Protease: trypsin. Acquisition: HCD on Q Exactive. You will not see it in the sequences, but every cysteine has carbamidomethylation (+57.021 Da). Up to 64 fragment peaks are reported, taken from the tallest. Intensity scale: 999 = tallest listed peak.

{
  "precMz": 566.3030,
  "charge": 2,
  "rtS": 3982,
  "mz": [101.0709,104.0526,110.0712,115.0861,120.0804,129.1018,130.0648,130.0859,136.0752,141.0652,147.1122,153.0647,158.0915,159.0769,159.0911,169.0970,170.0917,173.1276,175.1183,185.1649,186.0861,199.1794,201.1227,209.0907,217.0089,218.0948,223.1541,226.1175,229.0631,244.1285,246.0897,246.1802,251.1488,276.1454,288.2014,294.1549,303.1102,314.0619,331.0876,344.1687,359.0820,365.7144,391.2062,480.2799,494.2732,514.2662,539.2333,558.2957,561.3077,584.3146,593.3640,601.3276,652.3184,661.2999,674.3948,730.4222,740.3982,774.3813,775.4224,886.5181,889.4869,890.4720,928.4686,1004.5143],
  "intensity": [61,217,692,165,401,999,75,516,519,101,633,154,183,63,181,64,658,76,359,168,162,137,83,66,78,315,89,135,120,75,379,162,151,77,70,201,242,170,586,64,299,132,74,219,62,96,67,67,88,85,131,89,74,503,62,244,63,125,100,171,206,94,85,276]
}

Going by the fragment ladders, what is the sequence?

The uncharged mass of the precursor at m/z 566.3030 (2+) is 1130.591 Da.

The y ladder begins at 19.018 (water plus a proton) and is read from the C-terminus:
y1 147.1122: +128.0944 = K
y2 246.1802: +99.0680 = V
y4 480.2799: +234.0997 = a gap consistent with A + Y, or F + S, or H + P
y5 593.3640: +113.0841 = L/I
y6 730.4222: +137.0582 = H
y 886.5181: +156.0959 = a gap consistent with R, or G + V
From the last y ion to the whole peptide (MH+): 245.08 = a gap consistent with M + N

Reading the b ions from the N-terminus, with a proton (1.007) as the start:
b2 246.0897: +245.0824 = a gap consistent with M + N
b3 303.1102: +57.0205 = G
b5 539.2333: +236.1231 = a gap consistent with H + V
b6 652.3184: +113.0851 = L/I

b 303.1102 plus y 730.4222 differs from the neutral mass plus two protons by 99.07 = V

The steps fix [245.0824 Da]GVHL[234.0997 Da]VK, where a mass stands for residues that they leave open. Read L as L or I.

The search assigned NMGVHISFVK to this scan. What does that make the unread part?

- NM: calculated 245.083, observed 245.0824
- SF: calculated 234.100, observed 234.0997
Whole peptide: calculated 1130.591 Da, measured 1130.591.

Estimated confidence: 0.99
Peak identities: 129.10 -> y1-H2O, 110.07 -> immonium H, 147.11 -> y1, 130.09 -> y1-NH3, 120.08 -> immonium F, 246.09 -> b2, 218.09 -> a2, 730.42 -> y6, 303.11 -> b3, 480.28 -> y4, 104.05 -> immonium M, 294.15 -> internal GVH, 886.52 -> y8, 246.18 -> y2, 365.71 -> y6++, 593.36 -> y5, 229.06 -> b2-NH3, 652.32 -> b6, 539.23 -> b5